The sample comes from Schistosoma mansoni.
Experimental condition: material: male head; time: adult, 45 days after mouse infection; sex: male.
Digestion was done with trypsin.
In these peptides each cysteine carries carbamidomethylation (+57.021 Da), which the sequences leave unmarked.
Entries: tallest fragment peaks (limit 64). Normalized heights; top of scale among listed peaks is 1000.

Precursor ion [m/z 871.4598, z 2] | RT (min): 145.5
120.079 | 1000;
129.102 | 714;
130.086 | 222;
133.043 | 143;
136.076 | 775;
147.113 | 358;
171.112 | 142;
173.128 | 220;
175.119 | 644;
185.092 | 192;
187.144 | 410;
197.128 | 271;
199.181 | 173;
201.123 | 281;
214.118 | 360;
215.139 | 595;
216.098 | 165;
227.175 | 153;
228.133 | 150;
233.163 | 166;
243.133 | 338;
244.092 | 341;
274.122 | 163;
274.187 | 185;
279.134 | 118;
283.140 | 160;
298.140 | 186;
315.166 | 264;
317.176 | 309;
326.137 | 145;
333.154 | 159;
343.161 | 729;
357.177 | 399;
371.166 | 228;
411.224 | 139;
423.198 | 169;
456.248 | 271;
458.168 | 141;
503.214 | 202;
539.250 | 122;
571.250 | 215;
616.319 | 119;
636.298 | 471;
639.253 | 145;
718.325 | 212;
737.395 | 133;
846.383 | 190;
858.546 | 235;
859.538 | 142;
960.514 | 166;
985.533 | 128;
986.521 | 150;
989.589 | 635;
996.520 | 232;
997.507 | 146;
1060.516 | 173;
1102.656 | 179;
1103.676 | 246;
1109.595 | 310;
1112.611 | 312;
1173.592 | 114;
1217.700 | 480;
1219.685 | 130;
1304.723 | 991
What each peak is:
147.113 y1 +K
1060.516 y10
1173.592 y11 +I
214.118 b2 +VN
343.161 b3 +E
456.248 b4 +L
129.102 y1-H2O
130.086 y1-NH3
996.520 y10-CH4SO
1109.595 y11-CH4SO
326.137 b3-NH3
315.166 a3
228.133 internal-IGG
357.177 internal-NEL
120.079 immonium F
136.076 immonium Y
Candidate: VNELIIGGGM[Oxidation]AYTFLK [90%]
Formula: C80H128N18O23S; Mass error: -4.0 ppm; Intensity explained: 34%; Cleavages seen: 6 of 15; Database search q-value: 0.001; Precursor neutral mass: 1740.905 Da